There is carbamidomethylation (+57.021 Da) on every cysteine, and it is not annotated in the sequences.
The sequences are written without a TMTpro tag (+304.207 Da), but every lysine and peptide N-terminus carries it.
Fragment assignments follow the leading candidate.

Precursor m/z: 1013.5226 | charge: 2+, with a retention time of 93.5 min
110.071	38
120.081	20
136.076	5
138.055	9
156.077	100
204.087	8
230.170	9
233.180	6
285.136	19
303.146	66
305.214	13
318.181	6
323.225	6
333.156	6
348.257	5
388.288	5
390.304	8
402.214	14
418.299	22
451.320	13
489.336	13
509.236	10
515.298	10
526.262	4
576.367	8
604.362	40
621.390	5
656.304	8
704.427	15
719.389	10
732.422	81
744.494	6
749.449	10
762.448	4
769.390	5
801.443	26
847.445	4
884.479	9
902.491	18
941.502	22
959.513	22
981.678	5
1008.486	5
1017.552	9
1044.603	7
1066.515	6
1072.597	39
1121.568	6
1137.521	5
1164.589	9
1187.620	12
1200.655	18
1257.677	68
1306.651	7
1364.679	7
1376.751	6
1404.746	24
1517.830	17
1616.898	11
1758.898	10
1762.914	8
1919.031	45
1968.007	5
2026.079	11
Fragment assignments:
156.077: y1 +H
303.146: y2 +F
402.214: y3 +V
515.298: y4 +L
719.389: y6 +GF
847.445: y7 +Q
1017.552: y9 +GL
418.299: b1 +L
1066.515: b7
1364.679: b10 +LQG
285.136: y2-H2O
390.304: a1
318.181: int(GFL)
333.156: int(QGF)
110.071: imm(H)
120.081: imm(F)
305.214: intact tag
Top hit: LSDQCTGLQGFLVFH, 0.99
Share of listed intensity explained: 34%
From protein: Tubulin alpha-4A chain (Tuba4a, Q5XIF6)
Taxon: Rattus norvegicus
Measured neutral mass: 2025.031 Da

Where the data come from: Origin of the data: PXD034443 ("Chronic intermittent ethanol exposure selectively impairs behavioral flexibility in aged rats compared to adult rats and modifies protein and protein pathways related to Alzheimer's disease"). The sample was obtained from Rattus norvegicus. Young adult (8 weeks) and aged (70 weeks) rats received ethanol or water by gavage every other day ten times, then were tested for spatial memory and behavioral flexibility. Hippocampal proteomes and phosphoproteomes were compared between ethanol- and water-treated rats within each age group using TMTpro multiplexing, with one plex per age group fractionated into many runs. Sample conditions: material: hippocampus; time: aged (70 weeks old at start); tmt mix: ethanol gavage and water gavage rats; fraction: 10. Proteolytic enzyme: trypsin. Mass spectrometer: Q Exactive HF.